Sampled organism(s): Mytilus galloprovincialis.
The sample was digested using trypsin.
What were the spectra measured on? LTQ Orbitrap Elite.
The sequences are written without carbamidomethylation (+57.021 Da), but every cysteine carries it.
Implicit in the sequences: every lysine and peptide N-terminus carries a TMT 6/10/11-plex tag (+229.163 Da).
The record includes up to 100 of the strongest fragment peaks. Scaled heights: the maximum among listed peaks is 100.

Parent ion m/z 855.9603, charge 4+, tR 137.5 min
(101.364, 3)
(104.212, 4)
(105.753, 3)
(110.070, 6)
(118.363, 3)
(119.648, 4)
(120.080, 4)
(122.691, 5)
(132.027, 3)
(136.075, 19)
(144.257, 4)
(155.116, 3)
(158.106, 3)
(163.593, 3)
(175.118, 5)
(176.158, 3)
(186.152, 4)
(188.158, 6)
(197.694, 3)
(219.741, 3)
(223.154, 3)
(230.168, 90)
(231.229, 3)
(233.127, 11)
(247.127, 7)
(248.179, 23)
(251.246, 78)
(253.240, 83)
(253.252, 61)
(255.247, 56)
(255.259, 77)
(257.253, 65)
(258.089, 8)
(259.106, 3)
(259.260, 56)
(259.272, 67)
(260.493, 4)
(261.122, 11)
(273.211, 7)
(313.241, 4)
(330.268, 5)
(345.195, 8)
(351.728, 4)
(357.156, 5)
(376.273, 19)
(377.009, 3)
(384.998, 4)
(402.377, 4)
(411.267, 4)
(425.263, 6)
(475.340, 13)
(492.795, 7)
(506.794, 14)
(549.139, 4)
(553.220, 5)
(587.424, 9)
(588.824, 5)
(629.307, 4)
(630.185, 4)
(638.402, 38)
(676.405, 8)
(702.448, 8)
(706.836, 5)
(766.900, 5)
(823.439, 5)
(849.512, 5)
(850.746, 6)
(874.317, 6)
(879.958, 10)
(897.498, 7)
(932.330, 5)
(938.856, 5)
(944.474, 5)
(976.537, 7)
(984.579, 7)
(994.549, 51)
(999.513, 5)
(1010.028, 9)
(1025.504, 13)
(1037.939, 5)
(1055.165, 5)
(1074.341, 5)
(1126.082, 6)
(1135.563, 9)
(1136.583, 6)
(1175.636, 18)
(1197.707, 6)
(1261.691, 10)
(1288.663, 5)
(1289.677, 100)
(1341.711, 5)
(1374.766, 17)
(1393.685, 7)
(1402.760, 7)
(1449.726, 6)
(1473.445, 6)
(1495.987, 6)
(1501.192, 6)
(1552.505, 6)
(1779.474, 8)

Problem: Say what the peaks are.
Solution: y1 +K = 376.273; y2 +V = 475.340; y3 +Y = 638.402; y5 +CV = 897.498; y6 +P = 994.549; y7 2+ +K = 676.405; y12 2+ = 1010.028; b1 +D = 345.195; b2 +K = 702.448; b2 2+ = 351.728; b3 +F = 849.512; b3 2+ = 425.263; b4 2+ +Y = 506.794; b5 +Y = 1175.636; b6 +N = 1289.677; b7 +L = 1402.760; b9-NH3 2+ = 823.439; a6 = 1261.691; a7 = 1374.766; int(PCV) = 357.156; int(PYYE) = 553.220; int(PYYEDK) = 1025.504; immonium F = 120.080; immonium Y = 136.075; cleaved tag = 230.168

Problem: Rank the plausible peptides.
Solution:
1) DKFYYNLPYYEDKPCVYVK: 99%

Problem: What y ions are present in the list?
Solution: y1, y2, y3, y5, y6, y7 and y12.

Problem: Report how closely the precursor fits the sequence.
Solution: -4.9 ppm, based on a calculated m/z of 855.9645.

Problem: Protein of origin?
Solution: Otoferlin (MGAL_10B040737, A0A8B6H4B4), residues 340 to 358.

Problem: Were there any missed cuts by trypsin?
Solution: 1; cleavage was missed after K2.